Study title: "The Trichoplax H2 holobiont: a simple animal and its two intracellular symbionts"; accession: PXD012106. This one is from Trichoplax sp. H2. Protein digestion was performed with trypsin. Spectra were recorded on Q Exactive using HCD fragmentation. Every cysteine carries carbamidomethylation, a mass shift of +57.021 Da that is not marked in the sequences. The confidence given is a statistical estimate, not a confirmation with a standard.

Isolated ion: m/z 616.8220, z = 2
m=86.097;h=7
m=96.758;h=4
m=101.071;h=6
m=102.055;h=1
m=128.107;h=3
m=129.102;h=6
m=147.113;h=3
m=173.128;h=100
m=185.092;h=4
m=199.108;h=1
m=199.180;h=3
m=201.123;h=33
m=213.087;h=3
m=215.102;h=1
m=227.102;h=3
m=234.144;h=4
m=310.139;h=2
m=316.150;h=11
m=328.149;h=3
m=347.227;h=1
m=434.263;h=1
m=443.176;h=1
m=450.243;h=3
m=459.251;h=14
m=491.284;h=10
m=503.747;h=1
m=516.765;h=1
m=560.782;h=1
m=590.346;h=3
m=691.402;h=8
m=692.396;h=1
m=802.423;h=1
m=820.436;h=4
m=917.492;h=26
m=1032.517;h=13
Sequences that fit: {"TVDPETVGSLSK": 0.99}
Modified residues: none; Formula: C52H89N13O21; Calculated mass: 1231.6296 Da; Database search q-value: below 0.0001; Protein match: Guanine nucleotide-binding protein subunit alpha (TRIADDRAFT_64258, B3S7R3); Residues: 109-120; Measured neutral mass: 1231.629 Da; Residues whose order the peaks leave open: T1-V2
Fragment matches:
m=86.097;h=7 <Imm-L/I>
m=96.758;h=4 <none>
m=101.071;h=6 <none>
m=102.055;h=1 <Imm-E>
m=128.107;h=3 <none>
m=129.102;h=6 <y1-H2O>
m=147.113;h=3 <y1>
m=173.128;h=100 <a2>
m=185.092;h=4 <int DP-CO>
m=199.108;h=1 <int PE-CO>
m=199.180;h=3 <none>
m=201.123;h=33 <b2>
m=213.087;h=3 <int DP>
m=215.102;h=1 <int VD>
m=227.102;h=3 <int PE>
m=234.144;h=4 <y2>
m=310.139;h=2 <int PET-H2O>
m=316.150;h=11 <b3>
m=328.149;h=3 <int PET>
m=347.227;h=1 <y3>
m=434.263;h=1 <y4>
m=443.176;h=1 <int DPET>
m=450.243;h=3 <y9-H2O 2+>
m=459.251;h=14 <y9 2+>
m=491.284;h=10 <y5>
m=503.747;h=1 <none>
m=516.765;h=1 <y10 2+>
m=560.782;h=1 <none>
m=590.346;h=3 <y6>
m=691.402;h=8 <y7>
m=692.396;h=1 <none>
m=802.423;h=1 <y8-H2O>
m=820.436;h=4 <y8>
m=917.492;h=26 <y9>
m=1032.517;h=13 <y10>